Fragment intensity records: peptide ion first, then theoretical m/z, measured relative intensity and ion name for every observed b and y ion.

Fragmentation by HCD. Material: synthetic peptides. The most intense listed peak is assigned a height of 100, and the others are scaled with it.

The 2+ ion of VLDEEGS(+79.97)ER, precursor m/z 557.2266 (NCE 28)
175.119/48 "y1"
213.160/50 "b2"
304.162/9 "y2"
328.187/16 "b3"
451.150/3 "y7^2"
457.229/4 "b4"
471.160/2 "y3"
507.692/10 "y8^2"
528.181/10 "y4"
586.272/3 "b5"
657.224/8 "y5"
786.267/14 "y6"
901.294/100 "y7"
1014.378/16 "y8"

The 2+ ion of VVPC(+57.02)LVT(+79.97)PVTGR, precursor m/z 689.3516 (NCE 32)
175.119/7 "y1"
199.144/18 "b2"
232.140/41 "y2"
333.188/3 "y3"
529.309/4 "y5"
569.312/9 "b5"
590.283/100 "y10^2"
639.817/10 "y11^2"
710.323/64 "y6"
809.392/45 "y7"
922.476/46 "y8"
1179.559/29 "y10"

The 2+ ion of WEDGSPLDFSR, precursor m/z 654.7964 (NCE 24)
175.119/4 "y1"
262.151/4 "y2"
316.129/43 "b2"
367.695/4 "y6^2"
409.219/12 "y3"
431.156/7 "b3"
488.178/2 "b4"
524.246/9 "y4"
575.210/13 "b5"
637.330/2 "y5"
734.383/86 "y6"
821.415/8 "y7"
878.437/24 "y8"
900.373/2 "b8"
993.464/100 "y9"
1122.506/23 "y10"

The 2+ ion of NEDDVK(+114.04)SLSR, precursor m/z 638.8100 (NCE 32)
175.119/10 "y1"
244.093/30 "b2"
262.151/22 "y2"
352.706/4 "y5^2"
359.120/10 "b3"
375.235/13 "y3"
402.240/5 "y6^2"
462.267/77 "y4"
474.147/19 "b4"
517.267/3 "y8^2"
581.789/14 "y9^2"
704.405/68 "y5"
803.473/28 "y6"
918.500/47 "y7"
1033.527/100 "y8"
1162.570/6 "y9"

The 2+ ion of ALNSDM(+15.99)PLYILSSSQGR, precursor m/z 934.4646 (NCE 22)
185.128/5 "b2"
232.140/11 "y2"
299.171/11 "b3"
360.199/5 "y3"
386.203/5 "b4"
447.231/16 "y4"
501.230/21 "b5"
534.263/26 "y5"
621.295/74 "y6"
648.266/53 "b6"
684.353/11 "y12^2"
734.379/74 "y7"
785.383/11 "y14^2"
842.404/53 "y15^2"
847.463/74 "y8"
858.403/21 "b8"
1010.527/42 "y9"
1021.466/32 "b9"
1134.550/26 "b10"
1220.663/100 "y11"
1247.634/21 "b11"
1367.699/21 "y12"
1482.726/11 "y13"
1569.758/11 "y14"

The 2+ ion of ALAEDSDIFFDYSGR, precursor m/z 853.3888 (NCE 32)
175.119/9 "y1"
185.128/63 "b2"
232.140/7 "y2"
256.166/28 "b3"
319.172/13 "y3"
385.208/9 "b4"
482.236/53 "y4"
597.263/27 "y5"
702.294/10 "b7"
744.331/48 "y6"
891.400/100 "y7"
1004.484/46 "y8"
1119.510/29 "y9"
1206.543/46 "y10"
1321.570/54 "y11"
1450.612/25 "y12"
1521.649/33 "y13"

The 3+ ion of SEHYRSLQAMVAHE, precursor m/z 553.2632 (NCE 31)
148.060/61 "y1"
217.082/21 "b2"
285.119/53 "y2"
354.141/24 "b3"
356.156/28 "y3"
380.672/11 "b6^2"
437.214/14 "b7^2"
455.225/14 "y4"
501.244/56 "b8^2"
536.762/85 "b9^2"
571.293/14 "y10^2"
586.265/15 "y5"
602.282/47 "b10^2"
651.817/37 "b11^2"
652.824/100 "y11^2"
657.302/31 "y6"
687.335/22 "b12^2"
721.354/67 "y12^2"
760.337/8 "b6"
873.421/10 "b7"
1001.480/6 "b8"
1072.517/7 "b9"

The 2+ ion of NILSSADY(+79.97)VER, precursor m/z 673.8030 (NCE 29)
175.119/6 "y1"
228.134/56 "b2"
304.162/2 "y2"
341.218/21 "b3"
403.230/2 "y3"
428.250/3 "b4"
460.181/2 "y7^2"
503.698/4 "y8^2"
560.240/5 "y9^2"
646.260/8 "y4"
761.287/15 "y5"
832.324/19 "y6"
919.356/41 "y7"
1006.388/100 "y8"
1119.472/92 "y9"

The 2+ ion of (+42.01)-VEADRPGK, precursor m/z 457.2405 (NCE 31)
147.113/3 "y1"
204.134/3 "y2"
229.148/4 "y4^2"
271.129/21 "b2"
301.187/15 "y3"
322.180/8 "y6^2"
342.166/2 "b3"
386.701/36 "y7^2"
457.288/7 "y4"
572.315/29 "y5"
613.294/7 "b5"
643.352/71 "y6"
767.368/3 "b7"
772.395/100 "y7"

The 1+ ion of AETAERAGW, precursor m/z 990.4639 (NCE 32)
302.135/28 "b3"
489.257/66 "y4"
502.214/10 "b5"
658.315/55 "b6"
689.337/12 "y6"
729.353/12 "b7"
786.374/15 "b8"
790.384/100 "y7"

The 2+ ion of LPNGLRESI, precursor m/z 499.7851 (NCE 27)
132.102/2 "y1"
211.144/4 "b2"
394.717/1 "y7^2"
434.238/7 "b8^2"
443.243/100 "y8^2"
504.278/2 "y4"
617.362/2 "y5"
674.383/11 "y6"
788.426/27 "y7"
885.479/15 "y8"

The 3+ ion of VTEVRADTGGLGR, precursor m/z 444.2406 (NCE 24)
201.123/9 "b2"
402.246/1 "y4"
451.744/2 "y9^2"
459.267/3 "y5"
501.278/19 "y10^2"
560.315/4 "y6"
565.799/84 "y11^2"
616.323/100 "y12^2"

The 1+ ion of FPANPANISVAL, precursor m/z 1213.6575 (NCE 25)
430.208/14 "b4"
527.261/2 "b5"
598.298/26 "b6"
712.341/35 "b7"
784.456/51 "y8"
825.425/100 "b8"
898.499/10 "y9"
912.457/23 "b9"
1011.526/77 "b10"
1066.589/6 "y11"
1082.563/53 "b11"